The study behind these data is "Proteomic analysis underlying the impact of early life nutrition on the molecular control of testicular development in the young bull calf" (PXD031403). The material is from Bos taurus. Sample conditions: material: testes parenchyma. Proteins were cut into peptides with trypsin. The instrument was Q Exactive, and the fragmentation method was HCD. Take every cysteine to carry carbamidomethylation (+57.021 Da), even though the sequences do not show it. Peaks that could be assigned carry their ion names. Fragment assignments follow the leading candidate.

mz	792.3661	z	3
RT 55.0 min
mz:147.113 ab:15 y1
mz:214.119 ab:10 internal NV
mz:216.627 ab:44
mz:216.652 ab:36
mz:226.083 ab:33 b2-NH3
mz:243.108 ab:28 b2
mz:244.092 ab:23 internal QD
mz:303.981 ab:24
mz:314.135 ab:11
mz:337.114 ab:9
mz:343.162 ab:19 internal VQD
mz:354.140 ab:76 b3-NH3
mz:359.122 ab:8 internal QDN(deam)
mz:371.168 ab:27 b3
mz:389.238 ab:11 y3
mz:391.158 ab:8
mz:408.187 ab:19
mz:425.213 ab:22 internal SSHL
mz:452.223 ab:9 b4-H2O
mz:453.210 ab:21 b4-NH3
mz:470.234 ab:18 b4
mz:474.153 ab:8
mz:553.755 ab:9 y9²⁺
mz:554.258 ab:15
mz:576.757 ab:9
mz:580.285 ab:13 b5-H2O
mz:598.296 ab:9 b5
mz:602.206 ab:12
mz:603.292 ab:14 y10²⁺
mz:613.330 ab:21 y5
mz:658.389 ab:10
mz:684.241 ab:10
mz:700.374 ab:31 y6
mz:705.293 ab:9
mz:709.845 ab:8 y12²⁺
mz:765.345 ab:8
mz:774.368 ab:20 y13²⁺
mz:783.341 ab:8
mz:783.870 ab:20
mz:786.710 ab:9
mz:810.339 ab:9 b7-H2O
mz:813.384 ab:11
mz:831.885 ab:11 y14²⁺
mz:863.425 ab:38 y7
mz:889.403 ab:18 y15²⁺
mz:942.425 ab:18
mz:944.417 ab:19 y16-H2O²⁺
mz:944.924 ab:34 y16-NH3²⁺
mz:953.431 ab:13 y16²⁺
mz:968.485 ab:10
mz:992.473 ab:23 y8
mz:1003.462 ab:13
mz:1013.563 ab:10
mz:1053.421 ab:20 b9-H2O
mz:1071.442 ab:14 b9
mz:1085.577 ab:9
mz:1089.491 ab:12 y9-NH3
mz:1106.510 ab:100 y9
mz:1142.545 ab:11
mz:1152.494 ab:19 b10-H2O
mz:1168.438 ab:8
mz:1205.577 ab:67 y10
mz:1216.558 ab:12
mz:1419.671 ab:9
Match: QNQVQDN(deam)ENVVNEYSSHLEK (fairly high, 85%) / QNQVQDNEN(deam)VVNEYSSHLEK (very low, 15%)
The peaks do not settle the modification site.
Mods: deamidation on N7 | Molecular formula: C98H151N29O40 | Precursor mass error: +3.9 ppm | Explained intensity: 69% | Cleavages seen: 16 of 19 | Protein match: Fibrinogen beta chain (FGB, P02676) | Species: Bos taurus